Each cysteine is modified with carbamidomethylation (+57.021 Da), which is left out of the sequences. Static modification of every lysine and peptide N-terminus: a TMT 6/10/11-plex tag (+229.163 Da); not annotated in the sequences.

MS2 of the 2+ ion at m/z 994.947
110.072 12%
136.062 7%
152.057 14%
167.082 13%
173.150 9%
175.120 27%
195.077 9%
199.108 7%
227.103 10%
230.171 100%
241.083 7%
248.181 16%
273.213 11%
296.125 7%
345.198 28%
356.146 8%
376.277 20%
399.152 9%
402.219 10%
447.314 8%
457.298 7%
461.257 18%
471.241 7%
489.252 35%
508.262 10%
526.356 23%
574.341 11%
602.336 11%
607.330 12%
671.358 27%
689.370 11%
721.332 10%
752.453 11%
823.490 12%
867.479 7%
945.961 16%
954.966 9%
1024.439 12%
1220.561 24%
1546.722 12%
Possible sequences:
1) DGSIS(ph)PVSSECSAVER (0.98)
Chemical formula: C74[13C]4H131N21[15N]O34PS
Theoretical neutral mass: 1987.8761 Da
Explained intensity: 58%
Backbone bonds with an ion: 8 of 15
Protein: Zinc finger and BTB domain-containing protein 44 (Zbtb44, Q8R0A2)
Residues whose order the peaks leave open: P6-V7, S8-E10, C11-E15
What each peak is: 175.120 y1, 230.171 cleaved tag, 345.198 b1, 402.219 b2, 461.257 a3, 471.241 b3-H2O, 489.252 b3, 574.341 a4, 602.336 b4, 671.358 b5-H3PO4, 721.332 y6, 867.479 b7-H3PO4, 945.961 parent-H3PO4++, 1024.439 y9, 1220.561 y11, 1546.722 y15-H3PO4

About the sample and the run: Taxon: Mus musculus. Recorded for this sample: strain: C57BL/6J; material: pancreatic islets.